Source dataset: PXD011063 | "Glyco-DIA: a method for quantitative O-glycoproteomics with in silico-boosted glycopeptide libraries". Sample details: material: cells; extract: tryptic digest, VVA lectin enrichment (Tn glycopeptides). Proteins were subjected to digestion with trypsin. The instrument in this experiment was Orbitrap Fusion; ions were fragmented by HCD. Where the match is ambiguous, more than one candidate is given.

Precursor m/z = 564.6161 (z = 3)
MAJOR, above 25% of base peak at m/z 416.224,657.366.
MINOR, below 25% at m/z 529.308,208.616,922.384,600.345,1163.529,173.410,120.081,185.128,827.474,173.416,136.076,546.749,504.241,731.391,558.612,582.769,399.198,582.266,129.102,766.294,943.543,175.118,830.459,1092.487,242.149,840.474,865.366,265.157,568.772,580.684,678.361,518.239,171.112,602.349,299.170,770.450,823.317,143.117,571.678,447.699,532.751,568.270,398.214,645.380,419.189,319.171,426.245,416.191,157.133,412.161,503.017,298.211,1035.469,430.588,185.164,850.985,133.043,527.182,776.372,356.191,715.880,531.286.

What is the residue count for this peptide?
16 residues.

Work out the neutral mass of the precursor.
In daltons, 1690.826, from (m/z − 1.00728) × 3.

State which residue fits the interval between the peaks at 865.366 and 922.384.
The spacing comes out at 57.018. That corresponds to glycine (G), residue mass 57.021.

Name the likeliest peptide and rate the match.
{"GYHTFC(cam)VGLGAIPSGR": "99%"}

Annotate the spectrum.
immonium F 120.081; immonium C(cam) 133.043; immonium Y 136.076; internal-GL-CO 143.117; internal-AI-CO 157.133; internal-GL 171.112; y1 175.118; internal-AI 185.128; y4^2 208.616; internal-LGA 242.149; y5^2 265.157; internal-GLGA 299.170; y3 319.171; y4-H2O 398.214; y4-NH3 399.198; y4 416.224; b9^2 518.239; y5 529.308; b10^2 546.749; parent-H2O^3 558.612; b11^2 582.266; b11^2 isotope 582.769; y6 600.345; y7 657.366; b6 766.294; y8 770.450; y9 827.474; b7 865.366; b8 922.384; b9 1035.469; b10 1092.487; b11 1163.529

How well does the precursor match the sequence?
The expected m/z is 564.6156, making the error +0.9 ppm.

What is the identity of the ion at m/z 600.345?
The signal at m/z 600.345 corresponds to y6, namely the last 6 residues (AIPSGR), charge 1+.

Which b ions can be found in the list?
b6, b7, b8, b9, b10 and b11.

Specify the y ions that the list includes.
y1, y3, y4, y5, y6, y7, y8 and y9.